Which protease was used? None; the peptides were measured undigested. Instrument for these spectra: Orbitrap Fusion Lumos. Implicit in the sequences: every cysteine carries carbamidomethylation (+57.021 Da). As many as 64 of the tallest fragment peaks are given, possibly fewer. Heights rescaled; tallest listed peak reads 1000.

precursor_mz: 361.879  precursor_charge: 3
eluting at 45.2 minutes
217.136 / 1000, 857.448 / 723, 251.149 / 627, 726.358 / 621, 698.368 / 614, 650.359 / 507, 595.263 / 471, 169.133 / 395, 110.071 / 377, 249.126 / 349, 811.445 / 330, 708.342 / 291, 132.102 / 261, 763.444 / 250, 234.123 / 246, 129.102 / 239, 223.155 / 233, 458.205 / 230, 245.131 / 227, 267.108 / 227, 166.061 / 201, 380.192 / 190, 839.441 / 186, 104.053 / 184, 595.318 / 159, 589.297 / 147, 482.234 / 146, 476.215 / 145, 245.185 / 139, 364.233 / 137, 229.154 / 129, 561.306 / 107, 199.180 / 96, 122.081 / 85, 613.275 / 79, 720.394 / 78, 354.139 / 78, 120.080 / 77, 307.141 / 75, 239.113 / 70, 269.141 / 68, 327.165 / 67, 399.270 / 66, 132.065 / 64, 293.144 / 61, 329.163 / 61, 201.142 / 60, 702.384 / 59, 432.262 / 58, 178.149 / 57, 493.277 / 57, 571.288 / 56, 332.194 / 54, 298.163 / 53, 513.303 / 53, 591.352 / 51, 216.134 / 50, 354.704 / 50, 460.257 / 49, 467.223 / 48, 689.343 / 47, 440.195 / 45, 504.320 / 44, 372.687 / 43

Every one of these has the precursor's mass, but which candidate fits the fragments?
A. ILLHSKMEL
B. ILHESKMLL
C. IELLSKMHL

B

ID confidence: firm, 99%
Matched peaks: 104.05 is immonium M, 110.07 is immonium H, 132.10 is y1, 199.18 is a2, 245.19 is y2, 354.14 is int. HES, 354.70 is b6++, 364.23 is b3, 380.19 is int. LHE, 460.26 is int. SKML, 467.22 is int. LHES, 476.22 is int. ESKM, 482.23 is int. HESK, 493.28 is b4, 504.32 is y4, 591.35 is y5, 702.38 is y6-H2O, 720.39 is y6, 811.45 is a7, 839.44 is b7, 857.45 is y7